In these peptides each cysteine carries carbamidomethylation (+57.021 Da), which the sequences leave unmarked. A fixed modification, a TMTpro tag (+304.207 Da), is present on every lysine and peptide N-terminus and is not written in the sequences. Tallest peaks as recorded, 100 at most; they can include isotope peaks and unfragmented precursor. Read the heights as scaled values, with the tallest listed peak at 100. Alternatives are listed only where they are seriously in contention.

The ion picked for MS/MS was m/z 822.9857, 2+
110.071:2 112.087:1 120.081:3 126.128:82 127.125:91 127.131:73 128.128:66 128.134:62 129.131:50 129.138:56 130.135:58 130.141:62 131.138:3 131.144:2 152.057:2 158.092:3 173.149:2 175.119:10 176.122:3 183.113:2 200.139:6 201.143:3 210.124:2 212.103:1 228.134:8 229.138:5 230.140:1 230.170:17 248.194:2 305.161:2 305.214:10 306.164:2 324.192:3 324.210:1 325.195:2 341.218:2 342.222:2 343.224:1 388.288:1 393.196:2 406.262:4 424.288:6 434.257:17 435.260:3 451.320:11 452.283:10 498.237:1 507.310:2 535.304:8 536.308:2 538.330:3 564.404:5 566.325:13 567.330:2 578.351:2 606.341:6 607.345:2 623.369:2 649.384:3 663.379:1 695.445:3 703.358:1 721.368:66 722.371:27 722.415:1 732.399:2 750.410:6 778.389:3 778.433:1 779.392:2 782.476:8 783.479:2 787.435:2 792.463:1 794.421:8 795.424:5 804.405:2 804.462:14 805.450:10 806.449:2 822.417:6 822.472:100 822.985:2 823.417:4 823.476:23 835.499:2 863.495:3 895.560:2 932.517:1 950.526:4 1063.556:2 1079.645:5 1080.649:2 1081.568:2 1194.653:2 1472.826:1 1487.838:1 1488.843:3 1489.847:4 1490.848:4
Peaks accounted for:
* 451.320 = y1 +K
* 564.404 = y2 +I
* 695.445 = y3 +M
* 782.476 = y4 +S
* 895.560 = y5 +I
* 1079.645 = y7 +PS
* 452.283 = b1 +F
* 566.325 = b2 +N
* 663.379 = b3 +P
* 750.410 = b4 +S
* 863.495 = b5 +I
* 950.526 = b6 +S
* 1081.568 = b7 +M
* 1194.653 = b8 +I
* 732.399 = b4-H2O
* 932.517 = b6-H2O
* 1063.556 = b7-H2O
* 424.288 = a1
* 538.330 = a2
* 722.415 = a4
* 835.499 = a5
* 822.985 = p++
* 120.081 = imm. F
* 305.214 = intact tag
* 126.128 = tag reporter
* 127.125 = tag reporter
* 127.131 = tag reporter
* 128.128 = tag reporter
* 128.134 = tag reporter
* 129.131 = tag reporter
* 129.138 = tag reporter
* 130.135 = tag reporter
* 130.141 = tag reporter
* 131.138 = tag reporter
* 131.144 = tag reporter
* 567.330 = b2 isotope
* 783.479 = y4 isotope
* 1080.649 = y7 isotope
ID: FNPSISMIK - secure, 99%
Mods: only the fixed ones
Mass error: +0.2 ppm
Observed mass: 1643.957 Da
Order not shown by the fragments: none

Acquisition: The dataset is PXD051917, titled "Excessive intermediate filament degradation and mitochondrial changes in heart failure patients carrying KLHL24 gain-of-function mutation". The sample was prepared from Homo sapiens. The peptides come from proteins digested with trypsin. Instrument and fragmentation method: Orbitrap Exploris 480, HCD.